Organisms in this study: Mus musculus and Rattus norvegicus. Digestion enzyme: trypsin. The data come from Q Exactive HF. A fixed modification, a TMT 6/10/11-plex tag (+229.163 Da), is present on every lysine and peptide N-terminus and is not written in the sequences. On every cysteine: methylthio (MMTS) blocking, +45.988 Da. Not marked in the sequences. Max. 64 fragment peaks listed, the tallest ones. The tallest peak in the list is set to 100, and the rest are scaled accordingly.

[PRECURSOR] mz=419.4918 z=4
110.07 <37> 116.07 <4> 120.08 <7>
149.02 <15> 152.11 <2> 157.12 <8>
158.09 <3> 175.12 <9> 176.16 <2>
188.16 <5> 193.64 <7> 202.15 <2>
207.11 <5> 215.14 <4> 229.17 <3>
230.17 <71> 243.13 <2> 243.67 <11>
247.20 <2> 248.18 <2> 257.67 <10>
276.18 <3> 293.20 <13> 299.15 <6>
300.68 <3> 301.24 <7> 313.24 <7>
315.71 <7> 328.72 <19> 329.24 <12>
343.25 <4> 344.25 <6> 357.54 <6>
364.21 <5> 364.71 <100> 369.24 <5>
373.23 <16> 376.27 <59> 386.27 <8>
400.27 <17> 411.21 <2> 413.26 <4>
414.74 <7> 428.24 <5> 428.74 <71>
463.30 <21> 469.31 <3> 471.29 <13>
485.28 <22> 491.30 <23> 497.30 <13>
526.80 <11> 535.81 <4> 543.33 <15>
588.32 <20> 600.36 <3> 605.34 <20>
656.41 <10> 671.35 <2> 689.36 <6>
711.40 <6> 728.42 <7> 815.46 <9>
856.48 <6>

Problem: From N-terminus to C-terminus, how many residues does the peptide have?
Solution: A total of 10 residues.

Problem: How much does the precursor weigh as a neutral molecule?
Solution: That works out to 1673.938 Da: (m/z − 1.00728) × 4.

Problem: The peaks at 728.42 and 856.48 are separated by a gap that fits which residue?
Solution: The spacing of 128.06 matches glutamine (Q), whose residue mass is 128.06.

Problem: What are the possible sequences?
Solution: RQVDQLTNDK
Posterior probability: 99%
Competing matches: -

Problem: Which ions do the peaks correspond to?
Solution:
364.71	b4++
230.17	cleaved tag
428.74	b5++
376.27	y1+
491.30	y2+
485.28	b6++
605.34	y3+
588.32	y3-NH3+
497.30	b2-NH3+
526.80	b7-H2O++
257.67	b2++
386.27	b1+
728.42	b4+
193.64	b1++
856.48	b5+
689.36	y4-NH3+
711.40	b4-NH3+
215.14	internal-LT
535.81	b7++

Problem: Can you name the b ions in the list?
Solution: b1, b2, b4, b5, b6 and b7.

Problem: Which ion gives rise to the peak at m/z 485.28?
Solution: Peak at m/z 485.28, assigned b6++: the first 6 residues (RQVDQL), charge 2+.

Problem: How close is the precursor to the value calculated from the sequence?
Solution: The error is -5.1 ppm relative to the theoretical m/z of 419.4939.